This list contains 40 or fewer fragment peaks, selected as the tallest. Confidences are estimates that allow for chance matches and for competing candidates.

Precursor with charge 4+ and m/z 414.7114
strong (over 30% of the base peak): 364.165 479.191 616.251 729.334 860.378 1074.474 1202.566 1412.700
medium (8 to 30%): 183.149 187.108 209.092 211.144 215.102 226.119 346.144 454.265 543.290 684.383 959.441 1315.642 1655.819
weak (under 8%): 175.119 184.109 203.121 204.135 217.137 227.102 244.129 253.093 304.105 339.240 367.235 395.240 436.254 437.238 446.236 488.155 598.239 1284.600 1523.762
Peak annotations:
204.14  y2
364.17  y3
479.19  y4
616.25  y5
729.33  y6
860.38  y7
959.44  y8
1074.47  y9
1202.57  y10
1315.64  y11
1412.70  y12
244.13  b2
454.27  b4
187.11  y2-NH3
598.24  y5-H2O
1523.76  y13-NH3
226.12  b2-H2O
227.10  b2-NH3
436.25  b4-H2O
437.24  b4-NH3
1655.82  prec
183.15  internal PL-CO
211.14  internal PL
215.10  internal DV
253.09  internal HD
339.24  internal KPL
346.14  internal DVM
Top hit: DKPLKDVMIHDC[Carbamidomethyl]GK (99%)
Modified residues: carbamidomethylation on C12 | Intensity explained: 87% | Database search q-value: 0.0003 | Residues whose order the peaks leave open: D1-K2, G13-K14

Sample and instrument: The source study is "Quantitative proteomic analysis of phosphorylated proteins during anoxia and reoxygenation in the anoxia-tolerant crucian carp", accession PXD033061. The sample comes from Carassius carassius. Experimental condition: material: brain; extract: phosphopeptides (TiO2 enrichment). The enzyme used for digestion was trypsin. The mass spectrometer was Q Exactive.